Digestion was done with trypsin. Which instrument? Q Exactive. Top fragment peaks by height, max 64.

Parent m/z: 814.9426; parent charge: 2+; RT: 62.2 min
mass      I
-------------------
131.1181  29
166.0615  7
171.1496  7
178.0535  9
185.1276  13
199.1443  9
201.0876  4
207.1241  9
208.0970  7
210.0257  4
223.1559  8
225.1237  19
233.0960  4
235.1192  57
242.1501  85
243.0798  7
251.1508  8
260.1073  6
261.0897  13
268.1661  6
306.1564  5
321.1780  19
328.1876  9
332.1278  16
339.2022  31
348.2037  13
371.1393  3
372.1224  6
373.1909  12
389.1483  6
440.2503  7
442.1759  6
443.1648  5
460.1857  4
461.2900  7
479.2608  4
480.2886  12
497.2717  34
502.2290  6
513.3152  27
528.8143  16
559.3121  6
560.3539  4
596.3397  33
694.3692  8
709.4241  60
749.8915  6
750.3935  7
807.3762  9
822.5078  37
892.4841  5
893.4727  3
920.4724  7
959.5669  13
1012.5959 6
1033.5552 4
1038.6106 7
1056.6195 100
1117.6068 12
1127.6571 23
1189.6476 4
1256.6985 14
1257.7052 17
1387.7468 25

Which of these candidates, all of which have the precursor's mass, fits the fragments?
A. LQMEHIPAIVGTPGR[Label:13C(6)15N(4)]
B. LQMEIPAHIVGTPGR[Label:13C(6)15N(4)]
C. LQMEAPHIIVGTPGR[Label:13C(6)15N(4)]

Answer: C
Counting the matched b and y ions gives 16 for A, 16 for B and 22 for C.

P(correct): 99%
Identified fragments:
185.1276 → y_1+
201.0876 → internal-EA
207.1241 → internal-PH-CO
223.1559 → internal-HI-CO
225.1237 → b_2-NH3+
233.0960 → internal-ME-CO
235.1192 → internal-PH
242.1501 → b_2+
243.0798 → internal-ME-H2O
251.1508 → internal-HI
260.1073 → internal-QM
261.0897 → internal-ME
306.1564 → internal-APH
332.1278 → internal-MEA
339.2022 → y_3+
348.2037 → internal-PHI
371.1393 → internal-QME-H2O
373.1909 → b_3+
389.1483 → internal-QME
440.2503 → y_4+
460.1857 → internal-QMEA
461.2900 → internal-PHII
479.2608 → y_5-H2O+
480.2886 → y_9++
497.2717 → y_5+
502.2290 → b_4+
528.8143 → y_10++
560.3539 → internal-PHIIV
596.3397 → y_6+
694.3692 → b_13++
709.4241 → y_7+
749.8915 → y_14-NH3++
750.3935 → y_14-NH3++ isotope
807.3762 → b_7+
822.5078 → y_8+
920.4724 → b_8+
959.5669 → y_9+
1033.5552 → b_9+
1038.6106 → y_10-H2O+
1056.6195 → y_10+
1127.6571 → y_11+
1189.6476 → b_11+
1256.6985 → y_12+
1257.7052 → y_12+ isotope
1387.7468 → b_13+